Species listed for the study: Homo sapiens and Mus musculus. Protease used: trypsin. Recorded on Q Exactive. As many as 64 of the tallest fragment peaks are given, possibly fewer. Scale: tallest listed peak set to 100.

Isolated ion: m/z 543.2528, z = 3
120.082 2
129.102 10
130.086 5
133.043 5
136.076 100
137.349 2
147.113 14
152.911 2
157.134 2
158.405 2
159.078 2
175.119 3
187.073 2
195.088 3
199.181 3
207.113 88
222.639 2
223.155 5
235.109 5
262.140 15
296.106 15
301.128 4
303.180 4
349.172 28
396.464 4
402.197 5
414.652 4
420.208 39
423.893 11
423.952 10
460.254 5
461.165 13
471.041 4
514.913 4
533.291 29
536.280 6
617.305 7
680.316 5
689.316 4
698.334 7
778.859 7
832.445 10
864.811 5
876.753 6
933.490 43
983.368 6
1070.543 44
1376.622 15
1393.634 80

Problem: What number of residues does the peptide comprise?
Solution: 14 residues long.

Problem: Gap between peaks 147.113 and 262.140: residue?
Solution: Here the gap is 115.027, a match for aspartate (D) with its residue mass of 115.027.

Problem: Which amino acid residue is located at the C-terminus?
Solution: K, lysine.

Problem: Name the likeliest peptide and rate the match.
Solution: AYC(cam)YHGETLLASDK
Estimated confidence: 99%

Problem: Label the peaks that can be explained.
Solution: 129.10 (y1-H2O), 130.09 (y1-NH3), 133.04 (immonium C(cam)), 136.08 (immonium Y), 147.11 (y1), 159.08 (internal AS), 187.07 (internal GE), 195.09 (internal HG), 207.11 (a2), 235.11 (b2), 262.14 (y2), 301.13 (internal YH), 349.17 (y3), 402.20 (y4-H2O), 420.21 (y4), 533.29 (y5), 617.31 (y11 2+), 778.86 (y13 2+), 933.49 (y9), 1070.54 (y10), 1376.62 (y12-NH3), 1393.63 (y12)